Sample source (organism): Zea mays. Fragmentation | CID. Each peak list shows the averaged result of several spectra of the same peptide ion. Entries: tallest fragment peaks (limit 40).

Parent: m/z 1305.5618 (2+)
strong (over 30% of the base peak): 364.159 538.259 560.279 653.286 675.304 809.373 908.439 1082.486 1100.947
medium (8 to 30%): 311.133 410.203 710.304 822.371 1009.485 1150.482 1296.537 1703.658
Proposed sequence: YFVQN[+0.9840]GVVTDEC[+57.0215]DPYFDPVGC[+57.0215]K (confidence 0.98)
PTMs: deamidation on N5, carbamidomethylation on C12 and carbamidomethylation on C21 | Bond coverage: 13 of 21
Identified fragments:
mz,ion
364.159,y3
560.279,y5
675.304,y6
822.371,y7
1082.486,y9
1100.947,y19²⁺
1150.482,y20²⁺
311.133,b2
410.203,b3
538.259,b4
653.286,b5
710.304,b6
809.373,b7
908.439,b8
1009.485,b9
1296.537,precursor-H2O²⁺